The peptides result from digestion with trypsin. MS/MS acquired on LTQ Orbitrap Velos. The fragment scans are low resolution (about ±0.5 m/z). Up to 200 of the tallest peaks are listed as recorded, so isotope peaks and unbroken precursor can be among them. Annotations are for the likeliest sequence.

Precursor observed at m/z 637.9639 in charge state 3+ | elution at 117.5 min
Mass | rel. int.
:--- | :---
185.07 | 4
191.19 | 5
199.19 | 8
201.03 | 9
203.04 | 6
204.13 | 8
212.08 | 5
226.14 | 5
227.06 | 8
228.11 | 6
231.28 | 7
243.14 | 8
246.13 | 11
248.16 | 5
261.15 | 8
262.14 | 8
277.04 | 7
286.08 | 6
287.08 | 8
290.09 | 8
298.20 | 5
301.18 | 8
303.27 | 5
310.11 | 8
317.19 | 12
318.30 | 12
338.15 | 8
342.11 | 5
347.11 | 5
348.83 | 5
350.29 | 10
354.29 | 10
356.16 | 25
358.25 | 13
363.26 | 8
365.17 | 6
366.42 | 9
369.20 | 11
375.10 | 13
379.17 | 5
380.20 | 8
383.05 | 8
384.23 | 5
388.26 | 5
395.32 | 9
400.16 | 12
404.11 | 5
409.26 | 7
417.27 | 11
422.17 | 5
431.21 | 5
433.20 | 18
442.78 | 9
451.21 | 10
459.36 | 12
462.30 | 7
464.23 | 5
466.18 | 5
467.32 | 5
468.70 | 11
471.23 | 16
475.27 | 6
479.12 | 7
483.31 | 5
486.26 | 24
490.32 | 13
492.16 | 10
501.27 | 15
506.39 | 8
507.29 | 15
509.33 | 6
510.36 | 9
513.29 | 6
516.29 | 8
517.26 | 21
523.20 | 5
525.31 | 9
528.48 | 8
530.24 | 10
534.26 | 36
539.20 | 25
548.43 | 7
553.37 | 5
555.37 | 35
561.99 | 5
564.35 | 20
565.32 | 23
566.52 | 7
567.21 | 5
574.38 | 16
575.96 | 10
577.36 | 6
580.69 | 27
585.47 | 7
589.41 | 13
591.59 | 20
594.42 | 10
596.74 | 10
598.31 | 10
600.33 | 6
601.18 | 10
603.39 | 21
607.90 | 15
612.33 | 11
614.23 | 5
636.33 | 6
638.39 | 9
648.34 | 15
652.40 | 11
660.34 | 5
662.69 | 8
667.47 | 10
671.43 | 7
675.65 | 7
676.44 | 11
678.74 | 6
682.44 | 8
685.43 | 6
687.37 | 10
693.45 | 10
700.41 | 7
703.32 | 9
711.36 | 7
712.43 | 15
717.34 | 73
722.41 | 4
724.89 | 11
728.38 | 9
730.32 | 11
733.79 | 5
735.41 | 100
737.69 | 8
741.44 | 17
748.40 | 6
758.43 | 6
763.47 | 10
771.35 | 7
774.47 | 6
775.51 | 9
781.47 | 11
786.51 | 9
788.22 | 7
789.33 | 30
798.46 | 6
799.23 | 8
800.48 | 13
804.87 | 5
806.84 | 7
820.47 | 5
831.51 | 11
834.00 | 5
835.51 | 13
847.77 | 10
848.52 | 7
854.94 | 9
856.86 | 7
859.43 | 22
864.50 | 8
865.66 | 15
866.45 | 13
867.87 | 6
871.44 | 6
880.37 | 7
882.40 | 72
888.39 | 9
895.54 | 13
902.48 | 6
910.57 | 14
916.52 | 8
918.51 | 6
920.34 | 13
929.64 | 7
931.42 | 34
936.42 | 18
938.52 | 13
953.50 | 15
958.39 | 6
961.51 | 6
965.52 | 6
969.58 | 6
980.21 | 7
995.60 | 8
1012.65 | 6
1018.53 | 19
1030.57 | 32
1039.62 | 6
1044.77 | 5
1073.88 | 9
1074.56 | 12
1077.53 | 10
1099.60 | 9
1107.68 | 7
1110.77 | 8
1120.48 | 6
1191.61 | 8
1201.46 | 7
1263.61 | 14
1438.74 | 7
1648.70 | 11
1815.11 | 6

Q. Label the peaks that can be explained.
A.
204.13,y2
318.30,y3
433.20,y4
534.26,y5
648.34,y6
735.41,y7
882.40,y8
953.50,y9
859.43,y16^2
395.32,b4
466.18,b5
565.32,b6
712.43,b7
1030.57,b10
589.41,b11^2
854.94,b16^2
301.18,y3-17
517.26,y5-17
717.34,y7-18
936.42,y9-17
471.23,b9-18^2
789.33,b15-18^2 or b15-17^2
566.52,b6 13C

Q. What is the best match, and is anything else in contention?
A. GHSLAVFSC(+57.02)AFSNTDNGK (very strong, 99%)

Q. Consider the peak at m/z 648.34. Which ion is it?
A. m/z 648.34, ion y6, the last 6 residues (NTDNGK), charge 1+.

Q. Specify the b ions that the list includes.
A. b4, b5, b6, b7, b10, b11 and b16.

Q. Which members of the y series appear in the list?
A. y2, y3, y4, y5, y6, y7, y8, y9 and y16.

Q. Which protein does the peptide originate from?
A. WD domain, G-beta repeat family protein (CGC21_24535, A0A3S5H5M7), residues 515 to 532 (other genes whose proteins hold it: 2).